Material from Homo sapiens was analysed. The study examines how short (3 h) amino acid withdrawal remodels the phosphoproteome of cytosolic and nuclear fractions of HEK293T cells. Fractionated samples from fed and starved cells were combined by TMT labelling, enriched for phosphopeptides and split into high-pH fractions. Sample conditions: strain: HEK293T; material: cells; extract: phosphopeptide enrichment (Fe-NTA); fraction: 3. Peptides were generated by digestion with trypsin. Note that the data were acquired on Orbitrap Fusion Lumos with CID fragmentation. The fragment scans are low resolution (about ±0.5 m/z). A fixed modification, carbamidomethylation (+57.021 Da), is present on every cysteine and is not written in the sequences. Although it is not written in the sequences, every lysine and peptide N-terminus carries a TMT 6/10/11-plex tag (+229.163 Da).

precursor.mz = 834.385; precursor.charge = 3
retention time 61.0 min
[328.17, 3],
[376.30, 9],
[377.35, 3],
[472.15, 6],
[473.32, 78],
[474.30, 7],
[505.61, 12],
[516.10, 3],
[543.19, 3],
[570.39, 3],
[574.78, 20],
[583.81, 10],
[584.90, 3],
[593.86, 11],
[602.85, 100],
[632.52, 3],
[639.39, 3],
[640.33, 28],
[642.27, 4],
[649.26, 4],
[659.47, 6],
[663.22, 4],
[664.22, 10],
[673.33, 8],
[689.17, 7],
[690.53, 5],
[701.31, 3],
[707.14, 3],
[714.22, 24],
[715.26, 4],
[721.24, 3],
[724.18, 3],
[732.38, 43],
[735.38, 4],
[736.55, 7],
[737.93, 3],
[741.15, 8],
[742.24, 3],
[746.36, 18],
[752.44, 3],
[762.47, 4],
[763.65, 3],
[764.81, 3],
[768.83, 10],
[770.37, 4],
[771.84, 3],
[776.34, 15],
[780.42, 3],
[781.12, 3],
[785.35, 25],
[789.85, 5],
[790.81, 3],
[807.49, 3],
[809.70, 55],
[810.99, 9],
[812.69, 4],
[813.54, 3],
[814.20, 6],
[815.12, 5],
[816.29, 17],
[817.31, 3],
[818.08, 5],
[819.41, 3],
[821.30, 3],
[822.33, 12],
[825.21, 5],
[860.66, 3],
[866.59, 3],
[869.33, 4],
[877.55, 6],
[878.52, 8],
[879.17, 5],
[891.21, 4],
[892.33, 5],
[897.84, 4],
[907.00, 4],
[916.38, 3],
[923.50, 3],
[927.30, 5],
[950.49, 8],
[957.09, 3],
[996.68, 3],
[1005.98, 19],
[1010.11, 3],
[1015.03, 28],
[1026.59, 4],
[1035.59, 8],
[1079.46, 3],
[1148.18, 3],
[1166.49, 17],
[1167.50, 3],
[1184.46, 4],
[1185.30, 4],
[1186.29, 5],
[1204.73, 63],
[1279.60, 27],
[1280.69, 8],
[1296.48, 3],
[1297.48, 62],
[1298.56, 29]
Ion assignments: y1 at 376.30; y1 isotope at 377.35; y2 at 473.32; y2 isotope at 474.30; b10-H2O^2+ at 583.81; y9^2+ at 602.85; b11-H2O^2+ at 640.33; b4 at 664.22; b5 at 721.24; y5 or y12^2+ at 746.36; y6 at 877.55; b15^2+ at 878.52; b7 at 923.50; b17^2+ at 950.49; b18-H2O^2+ at 1005.98; b18^2+ at 1015.03; b9-H2O at 1079.46; b10-H2O at 1166.49; b10-H2O isotope at 1167.50; b10 at 1184.46; b10 isotope at 1185.30; y9 at 1204.73; b11-H2O at 1279.60; b11-H2O isotope at 1280.69; b11 at 1297.48; b11 isotope at 1298.56
Putative IDs:
1. AS(ph)PVGSDSSSIPDDMGSEPK [strong]
Modified residues: phosphorylation on S2
Elemental formula: C95[13C]8H168N23[15N]2O42PS
Calculated monoisotopic mass: 2500.1446 Da
Matched intensity: 53%
Backbone bonds with an ion: 10 of 19
Protein match: Zinc finger homeobox protein 4 (ZFHX4, Q86UP3)
Location: 1454-1473
Organism: Homo sapiens
Order not fixed by the main ion series: A1-V4, S6-D7, P12-D14, G16-S17